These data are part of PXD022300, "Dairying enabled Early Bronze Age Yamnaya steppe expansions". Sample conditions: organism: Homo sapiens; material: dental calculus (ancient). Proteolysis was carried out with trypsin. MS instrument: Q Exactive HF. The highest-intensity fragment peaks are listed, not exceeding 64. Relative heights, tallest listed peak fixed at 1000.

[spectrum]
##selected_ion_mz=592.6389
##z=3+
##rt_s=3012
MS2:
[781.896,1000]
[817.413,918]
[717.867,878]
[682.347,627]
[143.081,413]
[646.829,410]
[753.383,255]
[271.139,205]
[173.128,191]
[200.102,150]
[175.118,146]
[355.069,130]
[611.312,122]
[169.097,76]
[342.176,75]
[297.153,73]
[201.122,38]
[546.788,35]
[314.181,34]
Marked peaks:
175.12	y1 +R
546.79	y9++
611.31	y10++ +E
646.83	y11++ +A
682.35	y12++ +A
717.87	y13++ +A
753.38	y14++ +A
781.90	y15++ +G
817.41	y16++ +A
143.08	b2 +AA
271.14	b4 +AG
342.18	b5 +A
314.18	y5-NH3++
200.10	int(AAG)
Best match: AAAGAAAAEFEATLAERR
Conf.: 99%
Modifications: none
Elemental formula: C75H122N24O26
Theoretical neutral mass: 1774.8962 Da
Bonds covered: 9 of 17
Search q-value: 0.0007
Measured neutral mass: 1774.895 Da
Order taken from the database: F10-R17